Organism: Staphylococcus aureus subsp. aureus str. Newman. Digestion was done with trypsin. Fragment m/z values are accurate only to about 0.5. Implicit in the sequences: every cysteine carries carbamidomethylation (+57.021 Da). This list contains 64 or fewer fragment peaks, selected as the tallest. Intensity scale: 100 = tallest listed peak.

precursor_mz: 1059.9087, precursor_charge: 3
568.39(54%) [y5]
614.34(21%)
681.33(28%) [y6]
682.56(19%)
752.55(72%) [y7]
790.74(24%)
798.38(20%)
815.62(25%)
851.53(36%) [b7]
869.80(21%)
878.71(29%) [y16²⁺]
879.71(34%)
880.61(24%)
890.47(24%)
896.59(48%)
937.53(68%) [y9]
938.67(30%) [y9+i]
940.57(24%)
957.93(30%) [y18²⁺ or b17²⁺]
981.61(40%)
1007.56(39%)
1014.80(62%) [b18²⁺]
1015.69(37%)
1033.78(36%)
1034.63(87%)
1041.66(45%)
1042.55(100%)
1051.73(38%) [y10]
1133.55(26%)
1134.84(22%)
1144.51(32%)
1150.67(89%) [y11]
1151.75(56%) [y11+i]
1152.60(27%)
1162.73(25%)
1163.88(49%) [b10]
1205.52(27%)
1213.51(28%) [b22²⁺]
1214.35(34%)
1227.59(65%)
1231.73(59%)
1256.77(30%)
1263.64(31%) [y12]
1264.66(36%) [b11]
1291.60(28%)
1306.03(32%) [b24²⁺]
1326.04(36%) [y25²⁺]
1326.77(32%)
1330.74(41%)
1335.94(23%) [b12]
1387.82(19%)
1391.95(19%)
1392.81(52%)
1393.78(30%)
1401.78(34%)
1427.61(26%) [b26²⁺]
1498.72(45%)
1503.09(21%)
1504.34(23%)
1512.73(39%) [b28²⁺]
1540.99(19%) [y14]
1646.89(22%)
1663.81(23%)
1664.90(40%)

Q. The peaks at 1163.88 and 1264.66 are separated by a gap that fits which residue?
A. Subtraction gives 100.78, which matches the residue mass of threonine (T) (101.05).

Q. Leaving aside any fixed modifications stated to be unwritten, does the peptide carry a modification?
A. Yes. To report: a heavy SILAC label on K1 and a heavy SILAC label on K29.

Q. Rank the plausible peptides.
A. K(+8)YDIPIIAQLTASNTNYLVNGQAINEGLK(+8)
Certainty: very strong
Alternative assignments: none

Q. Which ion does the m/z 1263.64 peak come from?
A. The ion at m/z 1263.64 is y12, corresponding to the last 12 residues (LVNGQAINEGLK), charge 1+.

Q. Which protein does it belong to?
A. 5-methyltetrahydrofolate-homocysteine methyltransferase (metH, A0A0H3KAS5), residues 160 to 188.

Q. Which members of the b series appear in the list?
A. b7, b10, b11, b12, b18, b22, b24, b26 and b28.

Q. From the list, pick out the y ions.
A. y5, y6, y7, y9, y10, y11, y12, y14, y16 and y25.